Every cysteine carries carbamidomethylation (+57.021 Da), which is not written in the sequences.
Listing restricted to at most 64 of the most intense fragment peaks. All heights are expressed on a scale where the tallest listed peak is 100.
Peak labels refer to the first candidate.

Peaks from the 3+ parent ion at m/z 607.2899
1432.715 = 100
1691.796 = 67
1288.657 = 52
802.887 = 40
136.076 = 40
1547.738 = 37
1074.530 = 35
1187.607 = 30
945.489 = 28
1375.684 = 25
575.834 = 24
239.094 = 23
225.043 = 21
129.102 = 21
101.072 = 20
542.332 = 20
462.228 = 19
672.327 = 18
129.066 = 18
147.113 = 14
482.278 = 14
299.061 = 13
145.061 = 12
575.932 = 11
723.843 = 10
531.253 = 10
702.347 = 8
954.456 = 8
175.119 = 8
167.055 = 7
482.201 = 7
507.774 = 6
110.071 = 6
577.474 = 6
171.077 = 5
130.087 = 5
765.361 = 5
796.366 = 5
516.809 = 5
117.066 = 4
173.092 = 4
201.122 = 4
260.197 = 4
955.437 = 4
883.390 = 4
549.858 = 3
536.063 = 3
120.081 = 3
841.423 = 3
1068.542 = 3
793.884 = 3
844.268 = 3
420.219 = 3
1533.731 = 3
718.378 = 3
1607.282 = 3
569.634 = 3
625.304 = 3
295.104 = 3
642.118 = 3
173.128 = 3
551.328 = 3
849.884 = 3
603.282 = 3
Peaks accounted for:
| m/z | ion |
|---|---|
| 175.119 | y1+ +R |
| 702.347 | y8+ |
| 945.489 | y10+ +SR |
| 1074.530 | y11+ +E |
| 1187.607 | y12+ +L |
| 1288.657 | y13+ +T |
| 1375.684 | y14+ +S |
| 1432.715 | y15+ +G |
| 1547.738 | y16+ +D |
| 802.887 | y17++ +G |
| 1691.796 | y18+ +S |
| 129.066 | b2+ +GA |
| 531.253 | y6-NH3+ |
| 841.423 | y9-NH3+ |
| 765.361 | y16-H2O++ |
| 793.884 | y17-H2O++ |
| 101.072 | a2+ |
| 117.066 | SG-CO internal |
| 145.061 | SG internal |
Putative IDs:
1) GASGDGSTLESRPGSAGASR | almost certain, 99%
Elemental formula: C70H118N26O31 | Monoisotopic mass: 1818.8456 Da | Mass error: +1.2 ppm | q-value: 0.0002 | Source protein: Uncharacterized protein (Tb11.55.0005, Q386X9) | Position in protein: 108-127 | Organism: Trypanosoma brucei | Observed mass: 1818.848 Da | Residues the ladder does not order: G1-A2, S11-R12, P13-S19

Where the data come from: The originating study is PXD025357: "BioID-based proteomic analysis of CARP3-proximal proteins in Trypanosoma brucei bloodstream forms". Sample organism: Trypanosoma brucei. Proteolysis was carried out with trypsin. The mass spectrometer used for acquisition was Q Exactive. Charge deconvolution was applied to those fragments whose charge was readable.